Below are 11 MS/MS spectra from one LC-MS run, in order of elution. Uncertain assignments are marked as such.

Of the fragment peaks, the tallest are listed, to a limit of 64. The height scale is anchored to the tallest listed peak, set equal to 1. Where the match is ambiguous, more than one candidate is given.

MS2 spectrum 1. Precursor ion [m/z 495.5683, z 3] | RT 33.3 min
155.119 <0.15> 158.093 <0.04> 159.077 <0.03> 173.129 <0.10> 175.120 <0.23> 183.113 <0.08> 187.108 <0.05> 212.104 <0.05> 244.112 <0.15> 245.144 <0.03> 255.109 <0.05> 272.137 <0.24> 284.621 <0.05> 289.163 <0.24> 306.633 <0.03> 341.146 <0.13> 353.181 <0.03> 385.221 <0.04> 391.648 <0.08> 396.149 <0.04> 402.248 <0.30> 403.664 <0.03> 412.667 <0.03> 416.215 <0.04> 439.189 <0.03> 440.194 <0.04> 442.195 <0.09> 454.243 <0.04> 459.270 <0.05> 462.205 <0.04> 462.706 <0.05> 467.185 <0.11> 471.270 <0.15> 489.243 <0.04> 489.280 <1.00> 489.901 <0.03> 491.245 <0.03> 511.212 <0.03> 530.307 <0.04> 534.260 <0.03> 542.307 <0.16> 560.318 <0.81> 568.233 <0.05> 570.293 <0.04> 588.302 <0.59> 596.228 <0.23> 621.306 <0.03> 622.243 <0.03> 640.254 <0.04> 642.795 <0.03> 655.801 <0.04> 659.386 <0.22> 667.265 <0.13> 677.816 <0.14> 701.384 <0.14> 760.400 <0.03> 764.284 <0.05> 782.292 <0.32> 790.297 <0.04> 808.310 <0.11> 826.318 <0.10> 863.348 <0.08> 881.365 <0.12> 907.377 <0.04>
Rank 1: KATDAEADVASLNR, carrying an aluminium ion in place of three protons (+23.958 Da) at an undetermined site
Assignment confidence: high, 90%
Fragment ions:
155.119 <0.15> [?] 158.093 <0.04> [y1-NH3] 159.077 <0.03> [int(AS)] 173.129 <0.10> [?] 175.120 <0.23> [y1] 183.113 <0.08> [b2-NH3] 187.108 <0.05> [?] 212.104 <0.05> [?] 244.112 <0.15> [?] 245.144 <0.03> [y4++] 255.109 <0.05> [?] 272.137 <0.24> [y2-NH3] 284.621 <0.05> [?] 289.163 <0.24> [y2] 306.633 <0.03> [?] 341.146 <0.13> [?] 353.181 <0.03> [?] 385.221 <0.04> [y3-NH3] 391.648 <0.08> [?] 396.149 <0.04> [?] 402.248 <0.30> [y3] 403.664 <0.03> [?] 412.667 <0.03> [?] 416.215 <0.04> [b4] 439.189 <0.03> [?] 440.194 <0.04> [?] 442.195 <0.09> [?] 454.243 <0.04> [?] 459.270 <0.05> [?] 462.205 <0.04> [?] 462.706 <0.05> [?] 467.185 <0.11> [?] 471.270 <0.15> [y4-H2O] 489.243 <0.04> [?] 489.280 <1.00> [y4] 489.901 <0.03> [?] 491.245 <0.03> [?] 511.212 <0.03> [?] 530.307 <0.04> [?] 534.260 <0.03> [?] 542.307 <0.16> [y5-H2O] 560.318 <0.81> [y5] 568.233 <0.05> [?] 570.293 <0.04> [?] 588.302 <0.59> [?] 596.228 <0.23> [?] 621.306 <0.03> [?] 622.243 <0.03> [b6-H2O] 640.254 <0.04> [b6] 642.795 <0.03> [?] 655.801 <0.04> [b13++] 659.386 <0.22> [y6] 667.265 <0.13> [?] 677.816 <0.14> [?] 701.384 <0.14> [?] 760.400 <0.03> [?] 764.284 <0.05> [?] 782.292 <0.32> [?] 790.297 <0.04> [?] 808.310 <0.11> [b8-H2O] 826.318 <0.10> [b8] 863.348 <0.08> [?] 881.365 <0.12> [?] 907.377 <0.04> [b9-H2O]

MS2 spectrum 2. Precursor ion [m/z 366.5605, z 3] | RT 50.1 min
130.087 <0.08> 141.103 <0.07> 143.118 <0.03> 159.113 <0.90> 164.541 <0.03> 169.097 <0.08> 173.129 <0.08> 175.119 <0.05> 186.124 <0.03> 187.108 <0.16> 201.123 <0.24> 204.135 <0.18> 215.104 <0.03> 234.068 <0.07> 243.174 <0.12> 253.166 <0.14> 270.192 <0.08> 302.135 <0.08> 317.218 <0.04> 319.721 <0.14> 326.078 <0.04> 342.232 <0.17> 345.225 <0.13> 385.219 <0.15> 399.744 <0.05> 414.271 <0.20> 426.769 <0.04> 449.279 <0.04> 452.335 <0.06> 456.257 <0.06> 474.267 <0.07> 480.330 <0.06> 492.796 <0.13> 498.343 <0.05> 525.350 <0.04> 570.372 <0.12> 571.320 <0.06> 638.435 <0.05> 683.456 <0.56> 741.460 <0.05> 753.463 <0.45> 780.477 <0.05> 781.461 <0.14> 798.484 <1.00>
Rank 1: unknown

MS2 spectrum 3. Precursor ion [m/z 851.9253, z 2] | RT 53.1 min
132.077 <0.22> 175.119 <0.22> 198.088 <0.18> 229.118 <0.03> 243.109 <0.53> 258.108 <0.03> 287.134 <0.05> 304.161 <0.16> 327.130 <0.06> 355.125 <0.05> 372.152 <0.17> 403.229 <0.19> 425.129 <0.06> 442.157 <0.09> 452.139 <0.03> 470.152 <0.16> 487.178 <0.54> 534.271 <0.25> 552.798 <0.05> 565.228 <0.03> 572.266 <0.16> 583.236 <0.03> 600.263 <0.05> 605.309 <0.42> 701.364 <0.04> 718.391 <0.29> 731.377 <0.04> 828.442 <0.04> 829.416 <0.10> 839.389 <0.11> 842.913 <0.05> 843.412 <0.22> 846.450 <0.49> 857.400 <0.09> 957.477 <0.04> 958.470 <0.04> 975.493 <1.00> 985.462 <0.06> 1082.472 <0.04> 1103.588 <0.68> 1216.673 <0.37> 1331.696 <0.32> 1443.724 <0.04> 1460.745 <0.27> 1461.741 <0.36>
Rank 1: (cam)-GQEDLKEQLAMVER
Assignment confidence: moderate, 70%
Fragment ions:
132.077 <0.22> [?] 175.119 <0.22> [y1] 198.088 <0.18> [?] 229.118 <0.03> [int(DL)] 243.109 <0.53> [b2] 258.108 <0.03> [int(QE)] 287.134 <0.05> [y2-NH3] 304.161 <0.16> [y2] 327.130 <0.06> [?] 355.125 <0.05> [b3-NH3] 372.152 <0.17> [b3] 403.229 <0.19> [y3] 425.129 <0.06> [?] 442.157 <0.09> [?] 452.139 <0.03> [?] 470.152 <0.16> [b4-NH3] 487.178 <0.54> [b4] 534.271 <0.25> [y4] 552.798 <0.05> [?] 565.228 <0.03> [?] 572.266 <0.16> [a5] 583.236 <0.03> [b5-NH3] 600.263 <0.05> [b5] 605.309 <0.42> [y5] 701.364 <0.04> [y6-NH3] 718.391 <0.29> [y6] 731.377 <0.04> [?] 828.442 <0.04> [y7-H2O] 829.416 <0.10> [?] 839.389 <0.11> [b7-H2O] 842.913 <0.05> [parent-H2O++] 843.412 <0.22> [parent-NH3++] 846.450 <0.49> [y7] 857.400 <0.09> [b7] 957.477 <0.04> [y8-H2O] 958.470 <0.04> [y8-NH3] 975.493 <1.00> [y8] 985.462 <0.06> [b8] 1082.472 <0.04> [?] 1103.588 <0.68> [y9] 1216.673 <0.37> [y10] 1331.696 <0.32> [y11] 1443.724 <0.04> [y12-NH3] 1460.745 <0.27> [y12] 1461.741 <0.36> [y12 isotope]

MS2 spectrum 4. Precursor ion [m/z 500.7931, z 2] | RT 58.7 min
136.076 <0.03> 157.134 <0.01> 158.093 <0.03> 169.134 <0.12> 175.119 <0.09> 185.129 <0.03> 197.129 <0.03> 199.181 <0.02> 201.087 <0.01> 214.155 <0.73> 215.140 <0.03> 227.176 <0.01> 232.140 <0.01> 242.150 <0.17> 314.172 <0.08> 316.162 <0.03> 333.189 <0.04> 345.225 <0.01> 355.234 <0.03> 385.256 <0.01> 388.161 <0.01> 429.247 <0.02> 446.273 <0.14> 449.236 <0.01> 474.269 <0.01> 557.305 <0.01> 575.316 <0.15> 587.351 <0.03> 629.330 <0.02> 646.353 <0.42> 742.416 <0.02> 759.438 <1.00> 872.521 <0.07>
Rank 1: QILQGE(cam)KK
Assignment confidence: very low, 20%
Also possible: QILQGEK(cam)K, very low, 20%; IQLDVKER, very low, 5%
Fragment ions (first sequence):
136.076 <0.03> [?] 157.134 <0.01> [?] 158.093 <0.03> [?] 169.134 <0.12> [?] 175.119 <0.09> [?] 185.129 <0.03> [?] 197.129 <0.03> [?] 199.181 <0.02> [int(IL-CO)] 201.087 <0.01> [?] 214.155 <0.73> [a2] 215.140 <0.03> [?] 227.176 <0.01> [int(IL)] 232.140 <0.01> [?] 242.150 <0.17> [b2] 314.172 <0.08> [?] 316.162 <0.03> [?] 333.189 <0.04> [?] 345.225 <0.01> [?] 355.234 <0.03> [b3] 385.256 <0.01> [?] 388.161 <0.01> [?] 429.247 <0.02> [?] 446.273 <0.14> [?] 449.236 <0.01> [?] 474.269 <0.01> [?] 557.305 <0.01> [?] 575.316 <0.15> [?] 587.351 <0.03> [?] 629.330 <0.02> [y5-NH3] 646.353 <0.42> [y5] 742.416 <0.02> [y6-NH3] 759.438 <1.00> [y6] 872.521 <0.07> [y7]

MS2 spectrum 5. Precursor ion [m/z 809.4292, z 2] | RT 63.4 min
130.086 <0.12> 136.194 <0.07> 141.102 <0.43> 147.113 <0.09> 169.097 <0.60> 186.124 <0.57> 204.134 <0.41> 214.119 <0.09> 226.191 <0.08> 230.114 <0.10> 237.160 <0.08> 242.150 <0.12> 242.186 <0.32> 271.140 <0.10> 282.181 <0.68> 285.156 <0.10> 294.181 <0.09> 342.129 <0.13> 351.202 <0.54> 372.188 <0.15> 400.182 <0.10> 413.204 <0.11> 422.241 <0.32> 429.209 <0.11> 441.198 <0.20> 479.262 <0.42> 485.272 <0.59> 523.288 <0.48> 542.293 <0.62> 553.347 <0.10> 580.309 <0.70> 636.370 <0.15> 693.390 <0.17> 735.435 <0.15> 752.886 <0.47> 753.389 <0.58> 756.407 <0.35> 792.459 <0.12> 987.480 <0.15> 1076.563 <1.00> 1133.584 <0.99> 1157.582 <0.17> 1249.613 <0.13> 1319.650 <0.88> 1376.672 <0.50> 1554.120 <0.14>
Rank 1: LKGADPEDVITGAFK(cam)
Assignment confidence: moderate, 75%
Fragment ions:
130.086 <0.12> [?] 136.194 <0.07> [?] 141.102 <0.43> [?] 147.113 <0.09> [?] 169.097 <0.60> [?] 186.124 <0.57> [y1-H2O] 204.134 <0.41> [y1] 214.119 <0.09> [?] 226.191 <0.08> [?] 230.114 <0.10> [int(TGA)] 237.160 <0.08> [?] 242.150 <0.12> [?] 242.186 <0.32> [b2] 271.140 <0.10> [?] 282.181 <0.68> [b3-NH3] 285.156 <0.10> [?] 294.181 <0.09> [?] 342.129 <0.13> [int(DPE)] 351.202 <0.54> [y2] 372.188 <0.15> [int(KGAD)] 400.182 <0.10> [?] 413.204 <0.11> [?] 422.241 <0.32> [y3] 429.209 <0.11> [?] 441.198 <0.20> [int(PEDV)] 479.262 <0.42> [y4] 485.272 <0.59> [b5] 523.288 <0.48> [?] 542.293 <0.62> [?] 553.347 <0.10> [?] 580.309 <0.70> [y5] 636.370 <0.15> [?] 693.390 <0.17> [y6] 735.435 <0.15> [?] 752.886 <0.47> [y14++] 753.389 <0.58> [y14++ isotope] 756.407 <0.35> [?] 792.459 <0.12> [y7] 987.480 <0.15> [?] 1076.563 <1.00> [?] 1133.584 <0.99> [y10] 1157.582 <0.17> [?] 1249.613 <0.13> [?] 1319.650 <0.88> [y12] 1376.672 <0.50> [y13] 1554.120 <0.14> [?]

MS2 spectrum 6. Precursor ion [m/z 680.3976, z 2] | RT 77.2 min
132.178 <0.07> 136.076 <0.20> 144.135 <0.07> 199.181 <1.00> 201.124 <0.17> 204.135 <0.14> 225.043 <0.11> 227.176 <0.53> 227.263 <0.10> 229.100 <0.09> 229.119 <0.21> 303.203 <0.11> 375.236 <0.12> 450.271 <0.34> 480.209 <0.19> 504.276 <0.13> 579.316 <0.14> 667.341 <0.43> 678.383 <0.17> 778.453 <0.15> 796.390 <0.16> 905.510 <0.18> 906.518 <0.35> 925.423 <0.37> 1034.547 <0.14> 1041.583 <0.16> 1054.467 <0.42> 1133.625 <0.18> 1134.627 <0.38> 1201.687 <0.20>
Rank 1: no confident match

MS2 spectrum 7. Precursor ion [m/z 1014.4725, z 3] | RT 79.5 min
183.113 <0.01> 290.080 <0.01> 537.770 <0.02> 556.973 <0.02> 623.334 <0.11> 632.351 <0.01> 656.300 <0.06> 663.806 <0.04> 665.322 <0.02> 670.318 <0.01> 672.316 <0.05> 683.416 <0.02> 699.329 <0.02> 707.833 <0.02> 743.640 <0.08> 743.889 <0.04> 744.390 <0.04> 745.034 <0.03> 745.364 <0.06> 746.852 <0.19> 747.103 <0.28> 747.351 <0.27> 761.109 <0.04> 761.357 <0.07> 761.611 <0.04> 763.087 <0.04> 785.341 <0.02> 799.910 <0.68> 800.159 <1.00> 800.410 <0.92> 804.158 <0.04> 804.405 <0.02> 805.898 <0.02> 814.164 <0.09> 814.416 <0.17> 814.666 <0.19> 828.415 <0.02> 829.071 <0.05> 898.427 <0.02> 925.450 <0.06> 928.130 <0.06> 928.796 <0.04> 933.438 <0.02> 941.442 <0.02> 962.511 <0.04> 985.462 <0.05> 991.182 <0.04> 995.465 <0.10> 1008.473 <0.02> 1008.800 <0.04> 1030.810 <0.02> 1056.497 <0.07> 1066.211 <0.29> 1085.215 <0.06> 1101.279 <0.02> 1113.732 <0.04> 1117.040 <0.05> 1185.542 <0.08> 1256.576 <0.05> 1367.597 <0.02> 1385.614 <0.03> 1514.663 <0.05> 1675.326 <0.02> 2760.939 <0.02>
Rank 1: QVEQEKC(cam)ELQAALEEAEASLEH(cam)EEGK
Assignment confidence: very low, 15%
Also possible: QVEQEKC(cam)EIQAALEEAEASLEH(cam)EEGK, very low, 15%
Leucine and isoleucine cannot be told apart here.
Fragment ions (first sequence):
183.113 <0.01> [?] 290.080 <0.01> [?] 537.770 <0.02> [?] 556.973 <0.02> [?] 623.334 <0.11> [?] 632.351 <0.01> [?] 656.300 <0.06> [y5] 663.806 <0.04> [b11-NH3++] 665.322 <0.02> [?] 670.318 <0.01> [?] 672.316 <0.05> [b11++] 683.416 <0.02> [?] 699.329 <0.02> [b12-NH3++] 707.833 <0.02> [b12++] 743.640 <0.08> [?] 743.889 <0.04> [?] 744.390 <0.04> [?] 745.034 <0.03> [?] 745.364 <0.06> [?] 746.852 <0.19> [?] 747.103 <0.28> [?] 747.351 <0.27> [?] 761.109 <0.04> [?] 761.357 <0.07> [?] 761.611 <0.04> [?] 763.087 <0.04> [?] 785.341 <0.02> [y6] 799.910 <0.68> [?] 800.159 <1.00> [?] 800.410 <0.92> [?] 804.158 <0.04> [?] 804.405 <0.02> [?] 805.898 <0.02> [?] 814.164 <0.09> [?] 814.416 <0.17> [?] 814.666 <0.19> [?] 828.415 <0.02> [?] 829.071 <0.05> [?] 898.427 <0.02> [y7] 925.450 <0.06> [?] 928.130 <0.06> [?] 928.796 <0.04> [?] 933.438 <0.02> [?] 941.442 <0.02> [?] 962.511 <0.04> [?] 985.462 <0.05> [y8] 991.182 <0.04> [?] 995.465 <0.10> [?] 1008.473 <0.02> [parent-H2O+++] 1008.800 <0.04> [parent-NH3+++] 1030.810 <0.02> [?] 1056.497 <0.07> [y9] 1066.211 <0.29> [?] 1085.215 <0.06> [?] 1101.279 <0.02> [?] 1113.732 <0.04> [?] 1117.040 <0.05> [?] 1185.542 <0.08> [y10] 1256.576 <0.05> [y11] 1367.597 <0.02> [y12-H2O] 1385.614 <0.03> [y12] 1514.663 <0.05> [y13] 1675.326 <0.02> [?] 2760.939 <0.02> [?]

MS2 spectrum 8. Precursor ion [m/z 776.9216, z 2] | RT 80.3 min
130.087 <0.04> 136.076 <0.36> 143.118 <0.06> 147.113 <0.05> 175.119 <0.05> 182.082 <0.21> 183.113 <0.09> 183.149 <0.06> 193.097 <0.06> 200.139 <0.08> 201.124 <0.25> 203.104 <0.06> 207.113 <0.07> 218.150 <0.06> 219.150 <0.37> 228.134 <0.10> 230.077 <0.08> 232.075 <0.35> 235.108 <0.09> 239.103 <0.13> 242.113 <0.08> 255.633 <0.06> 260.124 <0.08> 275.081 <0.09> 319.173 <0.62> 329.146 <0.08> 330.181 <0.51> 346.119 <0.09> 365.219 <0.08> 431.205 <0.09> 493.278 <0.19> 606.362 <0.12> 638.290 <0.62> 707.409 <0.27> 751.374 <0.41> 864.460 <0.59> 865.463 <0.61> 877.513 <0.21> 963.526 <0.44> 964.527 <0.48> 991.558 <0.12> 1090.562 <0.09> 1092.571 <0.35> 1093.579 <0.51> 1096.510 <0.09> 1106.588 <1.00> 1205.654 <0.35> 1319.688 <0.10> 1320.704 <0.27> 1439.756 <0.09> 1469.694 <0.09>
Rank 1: ISFVN(deam)NVATLQFAK
Assignment confidence: high, 90%
Also possible: ISFVNN(deam)VATLQFAK, very low, 10%
Same sequence; the site is what is uncertain.
Fragment ions (first sequence):
130.087 <0.04> [y1-NH3] 136.076 <0.36> [?] 143.118 <0.06> [?] 147.113 <0.05> [y1] 175.119 <0.05> [?] 182.082 <0.21> [?] 183.113 <0.09> [b2-H2O] 183.149 <0.06> [?] 193.097 <0.06> [?] 200.139 <0.08> [y2-H2O] 201.124 <0.25> [b2] 203.104 <0.06> [?] 207.113 <0.07> [?] 218.150 <0.06> [y2] 219.150 <0.37> [?] 228.134 <0.10> [?] 230.077 <0.08> [?] 232.075 <0.35> [?] 235.108 <0.09> [?] 239.103 <0.13> [?] 242.113 <0.08> [?] 255.633 <0.06> [?] 260.124 <0.08> [?] 275.081 <0.09> [?] 319.173 <0.62> [?] 329.146 <0.08> [int(VN(deam)N)] 330.181 <0.51> [b3-H2O] 346.119 <0.09> [?] 365.219 <0.08> [y3] 431.205 <0.09> [?] 493.278 <0.19> [y4] 606.362 <0.12> [y5] 638.290 <0.62> [?] 707.409 <0.27> [y6] 751.374 <0.41> [?] 864.460 <0.59> [?] 865.463 <0.61> [?] 877.513 <0.21> [y8] 963.526 <0.44> [?] 964.527 <0.48> [?] 991.558 <0.12> [y9] 1090.562 <0.09> [?] 1092.571 <0.35> [?] 1093.579 <0.51> [?] 1096.510 <0.09> [?] 1106.588 <1.00> [y10] 1205.654 <0.35> [y11] 1319.688 <0.10> [?] 1320.704 <0.27> [?] 1439.756 <0.09> [y13] 1469.694 <0.09> [?]

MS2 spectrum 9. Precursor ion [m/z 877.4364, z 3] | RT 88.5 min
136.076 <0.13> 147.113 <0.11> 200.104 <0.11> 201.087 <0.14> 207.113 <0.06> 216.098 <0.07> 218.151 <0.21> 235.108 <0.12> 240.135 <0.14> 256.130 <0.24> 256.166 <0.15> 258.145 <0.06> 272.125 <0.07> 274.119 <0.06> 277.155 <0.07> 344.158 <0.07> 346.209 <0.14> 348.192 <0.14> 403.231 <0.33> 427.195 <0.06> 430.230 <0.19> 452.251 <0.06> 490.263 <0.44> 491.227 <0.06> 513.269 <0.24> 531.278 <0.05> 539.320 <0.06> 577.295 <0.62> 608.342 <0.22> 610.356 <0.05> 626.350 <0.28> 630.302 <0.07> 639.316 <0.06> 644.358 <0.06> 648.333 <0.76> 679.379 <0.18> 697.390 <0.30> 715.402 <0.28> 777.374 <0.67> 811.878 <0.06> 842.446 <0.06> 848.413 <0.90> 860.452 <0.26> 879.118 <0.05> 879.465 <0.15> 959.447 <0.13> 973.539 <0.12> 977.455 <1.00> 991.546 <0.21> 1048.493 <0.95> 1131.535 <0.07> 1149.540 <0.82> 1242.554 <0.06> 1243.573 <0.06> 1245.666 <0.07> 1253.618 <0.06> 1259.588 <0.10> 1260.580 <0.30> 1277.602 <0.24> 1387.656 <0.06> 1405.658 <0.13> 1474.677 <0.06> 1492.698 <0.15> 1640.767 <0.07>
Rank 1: SSVK(fo)TLAYLFSGAQTAEAEASSGGAAK
Assignment confidence: high, 90%
Fragment ions:
136.076 <0.13> [imm(Y)] 147.113 <0.11> [y1] 200.104 <0.11> [int(AQ)] 201.087 <0.14> [int(AE)] 207.113 <0.06> [int(AY-CO)] 216.098 <0.07> [int(SGA)] 218.151 <0.21> [y2] 235.108 <0.12> [int(AY)] 240.135 <0.14> [int(K(fo)T-H2O)] 256.130 <0.24> [b3-H2O] 256.166 <0.15> [int(VK(fo))] 258.145 <0.06> [int(K(fo)T)] 272.125 <0.07> [int(AEA)] 274.119 <0.06> [?] 277.155 <0.07> [int(YL)] 344.158 <0.07> [int(SGAQ)] 346.209 <0.14> [y4] 348.192 <0.14> [int(LAY)] 403.231 <0.33> [y5] 427.195 <0.06> [?] 430.230 <0.19> [b4] 452.251 <0.06> [?] 490.263 <0.44> [y6] 491.227 <0.06> [?] 513.269 <0.24> [b5-H2O] 531.278 <0.05> [b5] 539.320 <0.06> [?] 577.295 <0.62> [y7] 608.342 <0.22> [?] 610.356 <0.05> [?] 626.350 <0.28> [b6-H2O] 630.302 <0.07> [y14-H2O++] 639.316 <0.06> [?] 644.358 <0.06> [b6] 648.333 <0.76> [y8] 679.379 <0.18> [?] 697.390 <0.30> [b7-H2O] 715.402 <0.28> [b7] 777.374 <0.67> [y9] 811.878 <0.06> [y18-NH3++] 842.446 <0.06> [?] 848.413 <0.90> [y10] 860.452 <0.26> [b8-H2O] 879.118 <0.05> [?] 879.465 <0.15> [?] 959.447 <0.13> [y11-H2O] 973.539 <0.12> [b9-H2O] 977.455 <1.00> [y11] 991.546 <0.21> [b9] 1048.493 <0.95> [y12] 1131.535 <0.07> [y13-H2O] 1149.540 <0.82> [y13] 1242.554 <0.06> [?] 1243.573 <0.06> [?] 1245.666 <0.07> [?] 1253.618 <0.06> [?] 1259.588 <0.10> [y14-H2O] 1260.580 <0.30> [y14-NH3] 1277.602 <0.24> [y14] 1387.656 <0.06> [y16-H2O] 1405.658 <0.13> [y16] 1474.677 <0.06> [y17-H2O] 1492.698 <0.15> [y17] 1640.767 <0.07> [?]

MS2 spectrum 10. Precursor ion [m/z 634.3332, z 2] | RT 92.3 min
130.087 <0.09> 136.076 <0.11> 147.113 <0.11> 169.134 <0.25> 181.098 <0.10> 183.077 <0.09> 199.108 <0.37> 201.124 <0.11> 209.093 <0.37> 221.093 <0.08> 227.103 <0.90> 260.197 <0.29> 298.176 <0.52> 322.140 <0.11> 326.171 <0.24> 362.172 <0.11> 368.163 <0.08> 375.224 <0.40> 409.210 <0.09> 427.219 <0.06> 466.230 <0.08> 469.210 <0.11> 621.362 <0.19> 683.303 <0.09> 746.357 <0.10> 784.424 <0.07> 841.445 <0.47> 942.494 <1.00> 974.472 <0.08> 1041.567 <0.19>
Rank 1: (fo)-TPVTGYFVDLK
Assignment confidence: high, 90%
Fragment ions:
130.087 <0.09> [y1-NH3] 136.076 <0.11> [imm(Y)] 147.113 <0.11> [y1] 169.134 <0.25> [?] 181.098 <0.10> [?] 183.077 <0.09> [?] 199.108 <0.37> [a2] 201.124 <0.11> [int(VT)] 209.093 <0.37> [b2-H2O] 221.093 <0.08> [int(GY)] 227.103 <0.90> [b2] 260.197 <0.29> [y2] 298.176 <0.52> [a3] 322.140 <0.11> [int(TGY)] 326.171 <0.24> [b3] 362.172 <0.11> [int(FVD)] 368.163 <0.08> [int(GYF)] 375.224 <0.40> [y3] 409.210 <0.09> [b4-H2O] 427.219 <0.06> [b4] 466.230 <0.08> [b5-H2O] 469.210 <0.11> [int(TGYF)] 621.362 <0.19> [y5] 683.303 <0.09> [?] 746.357 <0.10> [?] 784.424 <0.07> [y6] 841.445 <0.47> [y7] 942.494 <1.00> [y8] 974.472 <0.08> [?] 1041.567 <0.19> [y9]

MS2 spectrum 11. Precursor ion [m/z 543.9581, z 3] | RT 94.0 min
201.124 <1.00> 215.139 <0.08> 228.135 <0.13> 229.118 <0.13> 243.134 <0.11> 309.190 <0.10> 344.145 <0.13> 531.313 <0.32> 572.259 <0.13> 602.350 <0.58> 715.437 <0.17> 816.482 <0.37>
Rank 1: DIDDLELTLAK(fo)VEK
Assignment confidence: high, 90%
Fragment ions:
201.124 <1.00> [a2] 215.139 <0.08> [int(LT)] 228.135 <0.13> [int(AK(fo))] 229.118 <0.13> [b2] 243.134 <0.11> [int(LE)] 309.190 <0.10> [?] 344.145 <0.13> [b3] 531.313 <0.32> [y4] 572.259 <0.13> [b5] 602.350 <0.58> [y5] 715.437 <0.17> [y6] 816.482 <0.37> [y7]

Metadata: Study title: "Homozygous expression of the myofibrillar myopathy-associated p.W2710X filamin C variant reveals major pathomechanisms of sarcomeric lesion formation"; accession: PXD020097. The sample was sourced from Mus musculus. The proteins were cleaved with trypsin. Instrument | Q Exactive.